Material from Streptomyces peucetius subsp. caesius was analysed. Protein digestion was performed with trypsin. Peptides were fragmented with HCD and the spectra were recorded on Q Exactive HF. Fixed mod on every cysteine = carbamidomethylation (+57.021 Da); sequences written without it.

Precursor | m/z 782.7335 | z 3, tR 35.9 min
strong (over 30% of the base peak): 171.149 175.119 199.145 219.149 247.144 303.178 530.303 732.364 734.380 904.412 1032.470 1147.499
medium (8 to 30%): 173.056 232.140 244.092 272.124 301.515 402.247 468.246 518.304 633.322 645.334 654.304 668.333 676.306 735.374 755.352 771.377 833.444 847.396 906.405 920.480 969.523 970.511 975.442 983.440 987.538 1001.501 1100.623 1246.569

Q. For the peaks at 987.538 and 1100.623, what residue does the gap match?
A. Between the peaks lies a gap of 113.085, matching leucine or isoleucine (L/I), for which the residue mass is 113.084.

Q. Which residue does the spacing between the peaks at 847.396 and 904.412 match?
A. The residue mass of glycine (G) is 57.021, which matches the gap of 57.016.

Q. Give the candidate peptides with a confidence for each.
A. {"VVITKDETTIVDGAGDSDQVAGR": "very high, 99%"}

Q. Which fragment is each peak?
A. 175.119: y1; 232.140: y2; 303.178: y3; 402.247: y4; 530.303: y5; 645.334: y6; 732.364: y7; 847.396: y8; 904.412: y9; 975.442: y10; 1032.470: y11; 1147.499: y12; 1246.569: y13; 199.145: b2; 987.538: b9; 1100.623: b10; 969.523: b9-H2O; 970.511: b9-NH3; 171.149: a2; 173.056: int(DG); 244.092: int(DQ); 272.124: int(VDG)
Likely co-fragmented peptide: VFVPPNTTGTQADVSVTDASGKR, charge 3, m/z 783.07; its peaks: 247.144: b2; 518.304: y5; 734.380: y7; 833.444: y8; 920.480: y9